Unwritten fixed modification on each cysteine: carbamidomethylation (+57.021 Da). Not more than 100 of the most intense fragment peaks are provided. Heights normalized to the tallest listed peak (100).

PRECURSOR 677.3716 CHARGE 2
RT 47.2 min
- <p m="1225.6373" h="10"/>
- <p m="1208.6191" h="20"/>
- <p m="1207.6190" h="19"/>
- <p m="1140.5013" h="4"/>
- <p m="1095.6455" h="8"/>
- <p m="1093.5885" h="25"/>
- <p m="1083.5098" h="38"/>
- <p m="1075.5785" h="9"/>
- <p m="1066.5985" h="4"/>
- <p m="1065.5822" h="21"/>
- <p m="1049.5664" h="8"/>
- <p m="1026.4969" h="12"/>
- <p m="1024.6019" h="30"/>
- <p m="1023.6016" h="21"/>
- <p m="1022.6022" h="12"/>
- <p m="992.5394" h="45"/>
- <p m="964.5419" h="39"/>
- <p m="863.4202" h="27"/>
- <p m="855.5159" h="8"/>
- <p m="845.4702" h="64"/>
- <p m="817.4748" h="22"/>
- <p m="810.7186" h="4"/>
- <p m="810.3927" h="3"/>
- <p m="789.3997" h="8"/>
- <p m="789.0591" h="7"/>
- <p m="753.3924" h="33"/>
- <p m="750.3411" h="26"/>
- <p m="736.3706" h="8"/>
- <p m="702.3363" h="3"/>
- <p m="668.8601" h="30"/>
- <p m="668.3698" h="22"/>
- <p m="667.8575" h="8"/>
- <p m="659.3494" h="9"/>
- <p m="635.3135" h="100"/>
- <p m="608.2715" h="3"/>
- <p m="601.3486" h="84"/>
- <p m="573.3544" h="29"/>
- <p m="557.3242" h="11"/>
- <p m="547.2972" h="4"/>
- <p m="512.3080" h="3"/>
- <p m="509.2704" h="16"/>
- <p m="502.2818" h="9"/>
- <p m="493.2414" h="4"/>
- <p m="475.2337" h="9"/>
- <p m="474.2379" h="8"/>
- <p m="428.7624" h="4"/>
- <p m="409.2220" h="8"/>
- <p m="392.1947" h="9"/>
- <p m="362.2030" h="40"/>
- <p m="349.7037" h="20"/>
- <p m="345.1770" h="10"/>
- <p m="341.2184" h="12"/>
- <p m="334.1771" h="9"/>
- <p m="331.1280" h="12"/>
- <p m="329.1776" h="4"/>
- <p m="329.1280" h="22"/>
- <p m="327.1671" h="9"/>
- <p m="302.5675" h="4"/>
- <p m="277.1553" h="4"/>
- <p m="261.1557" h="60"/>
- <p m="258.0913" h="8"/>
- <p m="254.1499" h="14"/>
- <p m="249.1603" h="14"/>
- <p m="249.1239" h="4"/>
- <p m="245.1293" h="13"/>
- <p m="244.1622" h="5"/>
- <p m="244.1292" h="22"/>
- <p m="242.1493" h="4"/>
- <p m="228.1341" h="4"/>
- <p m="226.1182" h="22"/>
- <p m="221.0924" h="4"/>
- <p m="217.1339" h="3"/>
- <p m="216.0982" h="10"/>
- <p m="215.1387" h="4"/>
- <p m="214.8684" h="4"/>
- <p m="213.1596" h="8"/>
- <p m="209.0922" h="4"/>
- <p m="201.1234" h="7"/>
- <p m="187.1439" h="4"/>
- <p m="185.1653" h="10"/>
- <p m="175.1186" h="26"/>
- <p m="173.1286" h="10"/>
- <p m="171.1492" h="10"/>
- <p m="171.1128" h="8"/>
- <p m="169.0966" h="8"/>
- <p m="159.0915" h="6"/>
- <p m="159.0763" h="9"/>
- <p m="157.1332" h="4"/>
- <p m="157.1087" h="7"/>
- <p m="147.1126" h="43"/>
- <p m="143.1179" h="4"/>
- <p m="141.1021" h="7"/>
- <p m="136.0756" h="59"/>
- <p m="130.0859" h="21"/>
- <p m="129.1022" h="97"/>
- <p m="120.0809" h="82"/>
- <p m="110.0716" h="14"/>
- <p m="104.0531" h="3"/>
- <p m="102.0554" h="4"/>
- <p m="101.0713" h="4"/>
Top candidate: RIMTVPFFTNK (confidence 0.99)
PTMs: none
Error: +0.9 ppm
Intensity explained: 52%
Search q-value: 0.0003
Neutral mass: 1352.729 Da
Residues whose order the peaks leave open: R1-T4
Annotated peaks:
  104.05 Imm-M
  120.08 Imm-F
  129.10 y1-H2O
  130.09 y1-NH3
  147.11 y1
  244.13 y2-NH3
  261.16 y2
  345.18 y3-NH3
  349.70 b6 2+
  362.20 y3
  392.19 int. PFF
  493.24 int. PFFT
  502.28 b4
  509.27 y4
  547.30 b9 2+
  573.35 a5
  601.35 b5
  668.37 precursor-H2O 2+
  668.86 precursor-NH3 2+
  736.37 y6-NH3
  753.39 y6
  817.47 a7
  845.47 b7
  964.54 a8
  992.54 b8
  1075.58 b9-H2O
  1093.59 b9
  1207.62 b10
  1208.62 b10 iso1

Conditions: Experimental condition: organism: Frankia alni; strain: ACN14a. The protease used was trypsin. Instrument used: Q Exactive HF.